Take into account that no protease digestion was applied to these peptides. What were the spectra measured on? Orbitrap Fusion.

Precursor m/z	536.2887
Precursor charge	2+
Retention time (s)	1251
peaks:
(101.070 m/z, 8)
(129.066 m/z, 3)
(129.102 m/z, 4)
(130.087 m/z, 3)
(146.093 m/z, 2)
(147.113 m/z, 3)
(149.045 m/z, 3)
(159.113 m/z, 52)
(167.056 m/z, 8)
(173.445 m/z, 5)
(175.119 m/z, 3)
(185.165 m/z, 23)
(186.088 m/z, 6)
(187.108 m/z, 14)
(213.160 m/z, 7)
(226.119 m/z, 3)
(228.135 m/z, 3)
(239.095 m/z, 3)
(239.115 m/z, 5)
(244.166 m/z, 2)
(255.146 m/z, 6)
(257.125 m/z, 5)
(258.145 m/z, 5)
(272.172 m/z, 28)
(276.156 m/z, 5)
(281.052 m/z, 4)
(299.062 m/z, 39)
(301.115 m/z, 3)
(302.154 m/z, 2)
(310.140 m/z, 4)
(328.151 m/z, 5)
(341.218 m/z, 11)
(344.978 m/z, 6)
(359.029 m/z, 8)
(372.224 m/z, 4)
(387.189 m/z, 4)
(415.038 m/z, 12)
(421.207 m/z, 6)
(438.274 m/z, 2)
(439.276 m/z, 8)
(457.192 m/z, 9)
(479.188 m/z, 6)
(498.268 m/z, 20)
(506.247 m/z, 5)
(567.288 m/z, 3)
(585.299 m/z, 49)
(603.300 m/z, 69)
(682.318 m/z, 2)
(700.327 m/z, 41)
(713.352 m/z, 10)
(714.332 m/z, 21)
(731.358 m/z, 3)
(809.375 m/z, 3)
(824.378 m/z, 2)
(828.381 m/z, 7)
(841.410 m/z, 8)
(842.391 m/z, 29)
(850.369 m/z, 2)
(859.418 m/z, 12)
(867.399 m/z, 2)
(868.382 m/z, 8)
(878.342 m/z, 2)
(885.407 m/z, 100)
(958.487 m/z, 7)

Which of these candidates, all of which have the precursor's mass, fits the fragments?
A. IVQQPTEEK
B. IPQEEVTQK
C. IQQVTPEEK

A, i.e. IVQQPTEEK.

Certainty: very high
Peak annotations: Q immonium = 101.070 | y1-H2O = 129.102 | y1-NH3 = 130.087 | y1 = 147.113 | a2 = 185.165 | b2 = 213.160 | y2-H2O = 258.145 | y2 = 276.156 | y5++ = 302.154 | int PTE-H2O = 310.140 | int PTE = 328.151 | b3 = 341.218 | y3-H2O = 387.189 | y7-H2O++ = 421.207 | int PTEE = 457.192 | y4 = 506.247 | y5 = 603.300 | y6-H2O = 713.352 | y6-NH3 = 714.332 | y6 = 731.358 | y7-H2O = 841.410 | y7-NH3 = 842.391 | y7 = 859.418 | y8 = 958.487
Further peaks fit a co-eluting peptide: SVGQDSPEPR (2+, m/z 536.26): y1 = 175.119 | b2 = 187.108 | y2 = 272.172 | y4 = 498.268 | y5 = 585.299 | y6 = 700.327 | y7 = 828.381 | y8 = 885.407